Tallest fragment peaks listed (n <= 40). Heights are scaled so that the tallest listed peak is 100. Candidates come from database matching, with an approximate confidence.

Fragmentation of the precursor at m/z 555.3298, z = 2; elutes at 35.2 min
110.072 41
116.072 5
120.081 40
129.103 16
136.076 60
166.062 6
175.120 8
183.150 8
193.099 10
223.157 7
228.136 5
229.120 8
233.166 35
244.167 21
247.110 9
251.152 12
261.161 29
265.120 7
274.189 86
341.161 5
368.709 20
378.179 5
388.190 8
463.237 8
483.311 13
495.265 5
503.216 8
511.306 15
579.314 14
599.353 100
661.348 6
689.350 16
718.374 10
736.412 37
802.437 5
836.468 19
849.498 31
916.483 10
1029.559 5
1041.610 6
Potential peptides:
- FIIHPLDVR (0.99)
PTMs: none
Calculated mass: 1108.6393 Da
Error: +5.2 ppm
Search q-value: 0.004
Cleavage: one end was not made by the enzyme
Peak annotations:
175.120: y1
274.189: y2
599.353: y5
736.412: y6
368.709: y6 2+
849.498: y7
261.161: b2
511.306: b4
836.468: b7
233.166: a2
483.311: a4
223.157: internal IH-CO
229.120: internal LD
251.152: internal IH
110.072: immonium H
120.081: immonium F

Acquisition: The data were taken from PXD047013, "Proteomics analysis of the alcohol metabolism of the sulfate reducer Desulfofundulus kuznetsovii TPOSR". Sample species: Desulfofundulus sp. TPOSR. Recorded for this sample: strain: TPOSR (DSM 110707); genome: GCF_011393055.1; material: cells; treatment: lactate (20 mM) as electron donor; time: mid-exponential phase. Enzyme: trypsin. The instrument in this experiment was Orbitrap Exploris 480; ions were fragmented by HCD.